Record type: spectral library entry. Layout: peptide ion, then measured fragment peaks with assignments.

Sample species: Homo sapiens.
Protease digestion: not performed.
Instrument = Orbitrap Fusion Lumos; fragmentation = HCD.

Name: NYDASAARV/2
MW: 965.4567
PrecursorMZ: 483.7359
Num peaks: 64
110.071 4
120.081 1
129.102 9
136.076 21 immonium Y
146.060 5
152.057 2
159.076 2 AS internal
166.053 3
191.082 2
200.139 1
205.097 2
223.074 2
233.092 12
250.119 64 a(2)
251.103 4 YD-CO internal
253.045 1
257.161 2 y(2)-NH3
261.087 7 b(2)-NH3
274.187 2 y(2)
278.113 15 b(2)
279.098 4 YD internal
331.092 1
345.224 5 y(3)
358.104 1
359.088 2
368.204 2
369.744 3
375.131 2 b(3)-H2O
376.114 5 b(3)-NH3
393.141 8 b(3)
404.222 3
404.746 1
410.263 3
416.262 14 y(4)
418.240 2
418.743 3
419.157 1
431.706 5
448.775 2
460.296 2
466.709 5
474.795 2
475.224 1 p-NH3^2
475.263 4
499.299 1
503.294 28 y(5)
556.320 1 y(6)-H2O
572.279 2
574.331 49 y(6)
590.289 10
613.379 2
671.345 5 y(7)-H2O
672.340 3
689.358 100 y(7)
699.342 2
722.397 2
724.448 2
738.480 2
807.484 3
835.479 6
844.397 1
852.420 6 y(8)
862.406 31
870.527 2
Probability correct: 99%

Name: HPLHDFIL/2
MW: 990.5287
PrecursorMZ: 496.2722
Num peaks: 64
110.071 32 immonium H
120.081 52 immonium F
129.102 19
132.102 29 y(1)
133.065 15
136.076 24
165.055 13
166.053 6
166.086 4
173.128 10
182.081 33
201.123 18
219.134 6
223.107 4
233.165 7 FI-CO internal
235.107 6
235.119 8 b(2)
243.134 11 b(4)^2
245.186 15 y(2)
249.123 4
249.159 5
251.103 5
261.160 4 FI internal
264.656 4
269.113 19
300.648 100 b(5)^2
330.193 10 b(3)-H2O
346.745 9
347.236 4
348.202 4 b(3)
360.185 85
366.177 5 LHD internal
368.265 5
368.757 12
374.182 86 b(6)^2
377.271 9
400.161 5 HDF internal
404.170 4
407.722 6
416.727 19
416.768 6
459.811 4
463.229 9 PLHD internal
468.311 11
477.823 16
485.260 7 b(4)
513.245 5 LHDF internal
567.235 6
573.268 4
582.275 18 b(5)-H2O
600.289 30 b(5)
610.299 15 PLHDF internal
675.266 4
701.352 5
719.364 14 a(6)
723.383 8 PLHDFI internal
729.346 16 b(6)-H2O
747.358 67 b(6)
750.451 4
790.359 14
832.448 4 a(7)
854.480 7 y(7)
860.446 12 b(7)
877.391 20
Probability correct: 99%